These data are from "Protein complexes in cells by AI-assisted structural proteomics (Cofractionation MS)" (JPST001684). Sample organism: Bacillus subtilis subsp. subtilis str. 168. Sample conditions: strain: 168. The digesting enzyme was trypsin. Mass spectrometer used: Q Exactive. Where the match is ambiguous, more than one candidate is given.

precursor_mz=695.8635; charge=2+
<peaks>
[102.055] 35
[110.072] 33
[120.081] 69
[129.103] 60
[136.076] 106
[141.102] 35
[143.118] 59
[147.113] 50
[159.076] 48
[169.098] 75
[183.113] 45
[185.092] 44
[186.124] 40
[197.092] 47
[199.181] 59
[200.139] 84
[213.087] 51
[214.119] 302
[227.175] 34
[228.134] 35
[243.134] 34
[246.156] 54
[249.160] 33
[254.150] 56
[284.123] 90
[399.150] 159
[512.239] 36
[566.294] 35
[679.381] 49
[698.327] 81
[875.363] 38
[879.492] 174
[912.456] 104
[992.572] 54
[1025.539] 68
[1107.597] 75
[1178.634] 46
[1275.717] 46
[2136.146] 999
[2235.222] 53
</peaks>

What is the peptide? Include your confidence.
1. DPADISLLEVYR, 99%

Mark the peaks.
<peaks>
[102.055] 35 E immonium
[110.072] 33 n/a
[120.081] 69 n/a
[129.103] 60 n/a
[136.076] 106 Y immonium
[141.102] 35 n/a
[143.118] 59 n/a
[147.113] 50 n/a
[159.076] 48 n/a
[169.098] 75 n/a
[183.113] 45 n/a
[185.092] 44 a2
[186.124] 40 n/a
[197.092] 47 n/a
[199.181] 59 n/a
[200.139] 84 n/a
[213.087] 51 b2
[214.119] 302 n/a
[227.175] 34 n/a
[228.134] 35 n/a
[243.134] 34 n/a
[246.156] 54 n/a
[249.160] 33 n/a
[254.150] 56 n/a
[284.123] 90 b3
[399.150] 159 b4
[512.239] 36 b5
[566.294] 35 y4
[679.381] 49 y5
[698.327] 81 n/a
[875.363] 38 n/a
[879.492] 174 y7
[912.456] 104 n/a
[992.572] 54 y8
[1025.539] 68 n/a
[1107.597] 75 y9
[1178.634] 46 y10
[1275.717] 46 y11
[2136.146] 999 n/a
[2235.222] 53 n/a
</peaks>